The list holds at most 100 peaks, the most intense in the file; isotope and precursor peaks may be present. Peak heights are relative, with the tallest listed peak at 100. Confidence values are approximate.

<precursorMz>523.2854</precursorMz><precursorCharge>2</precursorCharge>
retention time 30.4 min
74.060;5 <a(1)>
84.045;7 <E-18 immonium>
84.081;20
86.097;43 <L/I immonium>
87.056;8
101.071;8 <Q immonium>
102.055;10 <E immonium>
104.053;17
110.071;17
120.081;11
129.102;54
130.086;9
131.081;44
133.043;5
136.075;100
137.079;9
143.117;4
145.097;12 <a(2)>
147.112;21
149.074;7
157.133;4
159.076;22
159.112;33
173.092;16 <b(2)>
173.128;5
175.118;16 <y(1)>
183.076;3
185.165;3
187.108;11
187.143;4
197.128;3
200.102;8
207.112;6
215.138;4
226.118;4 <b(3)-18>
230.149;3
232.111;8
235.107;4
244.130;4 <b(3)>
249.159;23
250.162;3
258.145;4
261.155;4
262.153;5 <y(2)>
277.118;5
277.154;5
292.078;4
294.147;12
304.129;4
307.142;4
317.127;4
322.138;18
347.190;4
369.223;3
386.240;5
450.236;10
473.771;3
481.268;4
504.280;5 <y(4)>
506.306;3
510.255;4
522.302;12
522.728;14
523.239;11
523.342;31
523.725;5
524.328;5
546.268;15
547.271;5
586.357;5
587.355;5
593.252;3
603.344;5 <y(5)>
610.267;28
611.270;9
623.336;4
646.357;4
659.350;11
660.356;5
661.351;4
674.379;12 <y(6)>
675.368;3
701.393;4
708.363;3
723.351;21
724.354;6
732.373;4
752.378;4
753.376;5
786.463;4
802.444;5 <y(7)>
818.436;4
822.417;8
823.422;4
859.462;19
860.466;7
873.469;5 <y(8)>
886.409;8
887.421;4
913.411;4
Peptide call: TAAQAVLESR
Match confidence: 99%
Other possibilities: none close
Modifications: none
Formula: C43H76N14O16
Monoisotopic mass: 1044.5564 Da
Precursor mass error: -0.1 ppm
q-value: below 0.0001
Species: Nasonia vitripennis
Order not fixed by the main ion series: T1-A2, L7-E8
Probably mixed in: SAYLC[+57.0215]GVM[+15.9949]K [z=2] - y(1) 147.11, b(2) 159.08, y(2) 294.15, b(3) 322.14, y(4) 450.24, y(5) 610.27, y(6) 723.35, y(7) 886.41

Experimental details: Origin (species): Nasonia vitripennis. Protein cleavage by trypsin. The mass spectrometer was Q Exactive HF.